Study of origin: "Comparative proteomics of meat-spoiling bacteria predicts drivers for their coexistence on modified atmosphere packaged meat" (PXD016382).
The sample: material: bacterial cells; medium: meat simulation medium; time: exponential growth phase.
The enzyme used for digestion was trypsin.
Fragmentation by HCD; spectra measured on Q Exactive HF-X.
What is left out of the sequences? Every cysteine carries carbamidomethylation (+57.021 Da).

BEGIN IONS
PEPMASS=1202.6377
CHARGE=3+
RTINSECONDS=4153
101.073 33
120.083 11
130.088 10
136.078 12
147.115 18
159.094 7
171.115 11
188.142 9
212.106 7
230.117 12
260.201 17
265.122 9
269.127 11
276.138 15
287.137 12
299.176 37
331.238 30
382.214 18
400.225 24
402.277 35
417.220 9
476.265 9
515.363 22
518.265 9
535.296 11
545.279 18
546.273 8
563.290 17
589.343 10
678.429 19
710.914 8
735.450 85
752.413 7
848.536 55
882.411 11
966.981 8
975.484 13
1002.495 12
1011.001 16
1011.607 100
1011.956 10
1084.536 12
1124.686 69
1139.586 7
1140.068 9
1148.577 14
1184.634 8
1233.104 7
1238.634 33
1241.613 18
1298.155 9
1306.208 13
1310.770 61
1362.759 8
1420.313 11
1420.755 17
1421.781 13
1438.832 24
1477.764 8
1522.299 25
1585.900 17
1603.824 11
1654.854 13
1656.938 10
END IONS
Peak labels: {"147.115": "y(1) +K", "260.201": "y(2) +I", "331.238": "y(3) +A", "402.277": "y(4) +A", "515.363": "y(5) +L", "678.429": "y(6) +Y", "735.450": "y(7) +G", "848.536": "y(8) +L", "1011.607": "y(9) +Y", "1124.686": "y(10) +L", "1310.770": "y(11) +W", "1438.832": "y(12) +Q", "1585.900": "y(13) +F", "1656.938": "y(14) +A", "1184.634": "y(21) 2+", "1306.208": "y(23) 2+ +SR", "1362.759": "y(24) 2+ +I", "1522.299": "y(27) 2+ +GFD", "171.115": "b(2) +LG", "299.176": "b(3) +Q", "400.225": "b(4) +T", "563.290": "b(5) +Y", "882.411": "b(8) +GFD", "1238.634": "b(11) +ISR", "1477.764": "b(14) +PAA", "975.484": "b(18) 2+", "1011.001": "b(19) 2+ +A", "1084.536": "b(20) 2+ +F", "1148.577": "b(21) 2+ +Q", "1241.613": "b(22) 2+ +W", "1298.155": "b(23) 2+ +L", "130.088": "y(1)-NH3", "382.214": "b(4)-H2O", "545.279": "b(5)-H2O", "966.981": "b(18)-NH3 2+", "1002.495": "b(19)-NH3 2+", "1233.104": "b(22)-NH3 2+", "535.296": "a(5)", "212.106": "internal-QT-H2O", "230.117": "internal-QT", "265.122": "internal-TY", "269.127": "internal-GQT-H2O", "276.138": "internal-FQ", "287.137": "internal-GQT", "101.073": "immonium Q", "120.083": "immonium F", "136.078": "immonium Y", "159.094": "immonium W"}
Shortlist:
1. LGQTYGFDISRPAANTQEAFQWLYLGYLAAIK (confidence 99%)
Chemical formula: C169H249N41O47 | Calculated mass: 3604.8355 Da | Precursor error: +15.5 ppm | Backbone bonds with an ion: 22 of 31 | Order not shown by the fragments: L1-G2, G6-D8, S10-R11, P12-A14, N15-E18